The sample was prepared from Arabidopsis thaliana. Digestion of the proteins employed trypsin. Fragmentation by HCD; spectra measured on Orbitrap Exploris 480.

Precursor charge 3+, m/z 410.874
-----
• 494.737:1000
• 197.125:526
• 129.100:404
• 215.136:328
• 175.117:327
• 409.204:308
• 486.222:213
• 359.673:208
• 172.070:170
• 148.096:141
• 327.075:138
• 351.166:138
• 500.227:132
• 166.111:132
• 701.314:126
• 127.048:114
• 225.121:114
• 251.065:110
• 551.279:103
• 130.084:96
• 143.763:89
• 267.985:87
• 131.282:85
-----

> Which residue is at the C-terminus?
Residue: arginine (R).

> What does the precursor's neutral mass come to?
Evaluating 3 × (m/z − 1.00728) gives 1229.600 Da.

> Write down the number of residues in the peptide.
The peptide has 10 residues.

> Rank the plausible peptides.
{"ELGNVEEERR": "99%"}

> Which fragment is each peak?
166.111 = y2++, 172.070 = int GN, 175.117 = y1, 215.136 = a2, 225.121 = b2-H2O, 359.673 = y5++, 409.204 = y6++, 486.222 = y8-NH3++, 494.737 = y8++, 551.279 = y9++, 701.314 = y5-NH3

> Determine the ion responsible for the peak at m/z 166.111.
Assignment for m/z 166.111: y2++, i.e. the last 2 residues (RR), charge 2+.